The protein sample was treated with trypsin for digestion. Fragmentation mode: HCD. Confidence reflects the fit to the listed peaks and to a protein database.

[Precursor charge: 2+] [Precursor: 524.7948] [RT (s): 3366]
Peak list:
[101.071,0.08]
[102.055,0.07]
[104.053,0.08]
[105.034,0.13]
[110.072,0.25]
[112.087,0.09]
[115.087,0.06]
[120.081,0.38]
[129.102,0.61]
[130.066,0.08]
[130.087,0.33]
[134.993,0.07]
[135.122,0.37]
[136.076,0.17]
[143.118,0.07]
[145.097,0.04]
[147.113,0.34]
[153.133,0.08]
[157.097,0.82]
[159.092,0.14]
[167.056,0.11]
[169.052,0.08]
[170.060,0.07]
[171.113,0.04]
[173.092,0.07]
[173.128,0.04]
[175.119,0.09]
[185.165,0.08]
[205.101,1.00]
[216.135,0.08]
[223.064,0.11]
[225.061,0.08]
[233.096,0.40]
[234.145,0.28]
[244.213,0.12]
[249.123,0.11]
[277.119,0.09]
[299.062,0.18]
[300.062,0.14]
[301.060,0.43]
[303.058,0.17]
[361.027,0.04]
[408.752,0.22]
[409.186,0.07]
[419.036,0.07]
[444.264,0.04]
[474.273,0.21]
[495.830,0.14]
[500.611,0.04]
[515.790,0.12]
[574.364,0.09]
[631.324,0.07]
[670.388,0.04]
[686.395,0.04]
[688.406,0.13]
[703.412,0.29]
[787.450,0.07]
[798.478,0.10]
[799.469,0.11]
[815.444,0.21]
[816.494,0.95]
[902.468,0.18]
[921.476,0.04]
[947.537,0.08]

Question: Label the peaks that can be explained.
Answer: 147.113 y1 +K; 234.145 y2 +S; 574.364 y5 +RLA; 703.412 y6 +E; 816.494 y7 +L; 408.752 y7++; 947.537 y8 +M; 474.273 y8++; 233.096 b2 +TM; 631.324 b5 +LER; 815.444 b7 +LA; 902.468 b8 +S; 129.102 y1-H2O; 130.087 y1-NH3; 216.135 y2-H2O; 798.478 y7-H2O; 799.469 y7-NH3; 205.101 a2; 787.450 a7; 515.790 parent-H2O++; 102.055 imm E; 104.053 imm M; 112.087 imm R-NH3

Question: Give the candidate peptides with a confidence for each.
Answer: TMLERLASK (0.99)

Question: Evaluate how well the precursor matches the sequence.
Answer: The computed m/z is 524.7946; the error is therefore +0.4 ppm.

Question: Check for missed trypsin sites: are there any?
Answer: Count: 1. Location: after R5.

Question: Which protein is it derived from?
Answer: Neutral alpha-glucosidase AB (GANAB, Q14697), residues 451 to 459.

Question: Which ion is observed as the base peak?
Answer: Ion a2 is the peak at m/z 205.101: the first 2 residues (TM), charge 1+, minus CO.